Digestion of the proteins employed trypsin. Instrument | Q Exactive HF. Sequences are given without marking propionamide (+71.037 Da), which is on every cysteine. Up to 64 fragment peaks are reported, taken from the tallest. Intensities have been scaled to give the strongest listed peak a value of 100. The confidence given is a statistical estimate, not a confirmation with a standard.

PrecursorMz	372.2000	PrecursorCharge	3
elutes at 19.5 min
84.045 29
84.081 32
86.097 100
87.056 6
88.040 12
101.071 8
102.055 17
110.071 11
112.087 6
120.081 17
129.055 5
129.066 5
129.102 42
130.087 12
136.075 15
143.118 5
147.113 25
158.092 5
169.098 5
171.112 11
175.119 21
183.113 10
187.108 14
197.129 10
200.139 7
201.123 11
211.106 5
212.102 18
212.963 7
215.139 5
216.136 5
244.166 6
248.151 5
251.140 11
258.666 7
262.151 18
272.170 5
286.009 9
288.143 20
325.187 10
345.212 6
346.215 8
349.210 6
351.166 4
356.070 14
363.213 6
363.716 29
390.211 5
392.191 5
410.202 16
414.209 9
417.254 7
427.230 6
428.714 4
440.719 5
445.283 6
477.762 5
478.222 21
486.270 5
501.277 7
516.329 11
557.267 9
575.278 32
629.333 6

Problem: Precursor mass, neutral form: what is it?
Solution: 1113.578 Da, from (m/z − 1.00728) × 3.

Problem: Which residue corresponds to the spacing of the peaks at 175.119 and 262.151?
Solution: Spacing 87.032 -> serine (S), residue mass 87.032.

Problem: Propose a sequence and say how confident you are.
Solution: SKPNLPSESR [high, 99%]

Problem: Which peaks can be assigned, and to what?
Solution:
y1: 175.119
y2: 262.151
y4: 478.222
y5: 575.278
y5++: 288.143
b2: 216.136
b4: 427.230
y1-NH3: 158.092
y5-H2O: 557.267
b4-NH3: 410.202
PNL internal: 325.187
imm(E-H2O): 84.045
imm(K-NH3): 84.081
imm(L/I): 86.097
imm(N): 87.056
imm(E): 102.055
imm(R-NH3): 112.087